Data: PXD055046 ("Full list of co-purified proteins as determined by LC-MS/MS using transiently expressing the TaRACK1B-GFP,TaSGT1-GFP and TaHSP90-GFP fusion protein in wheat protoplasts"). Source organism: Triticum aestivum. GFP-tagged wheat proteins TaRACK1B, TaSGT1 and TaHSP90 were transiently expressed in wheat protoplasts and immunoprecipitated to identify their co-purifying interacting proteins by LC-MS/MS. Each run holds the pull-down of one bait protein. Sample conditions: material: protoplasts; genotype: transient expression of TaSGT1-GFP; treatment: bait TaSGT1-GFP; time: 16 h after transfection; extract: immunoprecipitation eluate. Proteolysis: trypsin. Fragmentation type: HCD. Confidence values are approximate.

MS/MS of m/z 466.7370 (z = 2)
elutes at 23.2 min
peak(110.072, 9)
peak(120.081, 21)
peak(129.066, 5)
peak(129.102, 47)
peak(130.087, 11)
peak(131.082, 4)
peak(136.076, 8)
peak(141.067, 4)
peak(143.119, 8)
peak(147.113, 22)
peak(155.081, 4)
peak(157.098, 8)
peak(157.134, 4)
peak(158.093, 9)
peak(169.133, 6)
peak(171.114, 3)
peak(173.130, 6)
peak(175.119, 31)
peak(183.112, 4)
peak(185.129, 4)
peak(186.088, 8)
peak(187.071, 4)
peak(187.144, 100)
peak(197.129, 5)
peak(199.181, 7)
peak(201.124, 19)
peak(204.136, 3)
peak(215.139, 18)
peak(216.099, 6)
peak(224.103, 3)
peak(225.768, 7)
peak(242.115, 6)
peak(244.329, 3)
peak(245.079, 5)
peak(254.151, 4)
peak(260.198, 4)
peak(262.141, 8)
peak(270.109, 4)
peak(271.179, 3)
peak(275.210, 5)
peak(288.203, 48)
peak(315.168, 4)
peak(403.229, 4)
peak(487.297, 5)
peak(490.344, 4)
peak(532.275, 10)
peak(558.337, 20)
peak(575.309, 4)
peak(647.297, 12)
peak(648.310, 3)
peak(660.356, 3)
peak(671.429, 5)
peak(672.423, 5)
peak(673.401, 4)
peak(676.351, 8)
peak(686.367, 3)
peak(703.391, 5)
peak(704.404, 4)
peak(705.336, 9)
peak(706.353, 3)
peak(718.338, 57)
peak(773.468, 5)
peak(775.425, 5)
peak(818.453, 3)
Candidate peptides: {"TLADEDLR": "confident, 99%"}
Modifications: none
Formula: C38H65N11O16
Calculated mass: 931.4611 Da
Explained intensity: 47%
Bonds covered: 6 of 7
Observed mass: 931.459 Da
Fragment matches: int. LA-CO = 157.13 | y1-NH3 = 158.09 | y1 = 175.12 | int. LA = 185.13 | int. AD = 187.07 | a2 = 187.14 | b2-H2O = 197.13 | b2 = 215.14 | int. DE = 245.08 | y2-NH3 = 271.18 | y2 = 288.20 | y3 = 403.23 | y4 = 532.28 | y5 = 647.30 | y6 = 718.34